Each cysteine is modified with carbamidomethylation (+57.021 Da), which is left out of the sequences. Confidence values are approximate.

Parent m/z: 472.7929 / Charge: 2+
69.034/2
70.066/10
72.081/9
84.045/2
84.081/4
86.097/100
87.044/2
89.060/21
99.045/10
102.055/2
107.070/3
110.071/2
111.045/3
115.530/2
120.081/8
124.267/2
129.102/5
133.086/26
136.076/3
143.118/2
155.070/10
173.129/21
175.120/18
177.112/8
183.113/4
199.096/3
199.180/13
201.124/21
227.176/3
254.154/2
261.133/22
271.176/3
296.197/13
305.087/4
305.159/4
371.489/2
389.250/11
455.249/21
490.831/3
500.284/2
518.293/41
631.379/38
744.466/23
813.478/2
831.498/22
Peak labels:
y1 +R: 175.120
y3 +TL: 389.250
y4 +E: 518.293
y5 +I: 631.379
y6 +L: 744.466
y7 +S: 831.498
b2 +LS: 201.124
y2-17: 271.176
y4-18: 500.284
y7-18: 813.478
b2-18: 183.113
b3-18: 296.197
a2: 173.129
internal-LI-28: 199.180
internal-LI: 227.176
E-18 immonium: 84.045
L/I immonium: 86.097
E immonium: 102.055
Candidates, best first: {"LSLIETLR": "firm"}
Formula: C42H77N11O13
Calculated monoisotopic mass: 943.5702 Da
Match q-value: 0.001
Species: Verticillium dahliae

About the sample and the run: Organism: Verticillium dahliae JR2. Experimental condition: strain: JR2; material: mycelium; medium: potato dextrose medium; time: 72 h growth; extract: GFP-Trap affinity pull-down. Proteolysis was carried out with trypsin. Spectrometer: Q Exactive HF. Note that fragments of known charge are reported as if singly charged.